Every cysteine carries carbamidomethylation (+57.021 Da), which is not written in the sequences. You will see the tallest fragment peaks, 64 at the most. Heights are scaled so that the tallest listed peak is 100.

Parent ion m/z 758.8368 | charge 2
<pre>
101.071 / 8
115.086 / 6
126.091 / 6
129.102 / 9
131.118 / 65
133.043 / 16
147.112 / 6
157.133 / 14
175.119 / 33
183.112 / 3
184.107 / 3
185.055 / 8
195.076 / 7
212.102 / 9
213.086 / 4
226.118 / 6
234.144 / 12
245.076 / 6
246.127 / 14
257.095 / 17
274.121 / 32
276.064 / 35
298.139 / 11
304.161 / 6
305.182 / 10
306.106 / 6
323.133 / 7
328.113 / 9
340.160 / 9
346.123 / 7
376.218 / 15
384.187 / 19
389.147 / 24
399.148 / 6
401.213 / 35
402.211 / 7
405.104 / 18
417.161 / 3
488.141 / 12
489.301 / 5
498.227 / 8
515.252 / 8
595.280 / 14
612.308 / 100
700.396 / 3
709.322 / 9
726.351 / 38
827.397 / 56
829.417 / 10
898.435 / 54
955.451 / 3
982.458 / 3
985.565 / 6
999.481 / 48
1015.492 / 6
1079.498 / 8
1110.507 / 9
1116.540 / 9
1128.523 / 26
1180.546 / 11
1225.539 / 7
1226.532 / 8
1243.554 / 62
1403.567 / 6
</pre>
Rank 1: LCDETATNPNPER
ID confidence: 0.99
Also possible: none close
PTMs: only the fixed ones; Molecular formula: C60H97N19O25S; Calculated monoisotopic mass: 1515.6624 Da; Error: -2.2 ppm; Matched intensity: 69%; Cleavages seen: 11 of 12; Order not fixed by the main ion series: L1-C2
Fragment assignments: y5 at 612.308, y11 at 1243.554, y7 at 827.397, y8 at 898.435, y9 at 999.481, y6 at 726.351, internal CD at 276.064, y3 at 401.213, y1 at 175.119, b2 at 274.121, y10 at 1128.523, b3 at 389.147, y3-17 at 384.187, internal CDE at 405.104, imm C(cam) at 133.043, y5-17 at 595.280, a2 at 246.127, y10-18 at 1110.507, internal DET-18 at 328.113, internal NP at 212.102, y6-17 at 709.322, y4-17 at 498.227, y4 at 515.252, y11-17 at 1226.532, internal DET at 346.123, y11-18 at 1225.539, internal DE at 245.076, y2 at 304.161, internal DETA at 417.161, y9-17 at 982.458, internal NP-28 at 184.107

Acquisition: The sample analysed here came from Phaeodactylum tricornutum. Experimental condition: strain: Pt1 CCMP2561; material: cells; time: 7 days. Protease used: trypsin. Data were collected with HCD fragmentation on Q Exactive HF.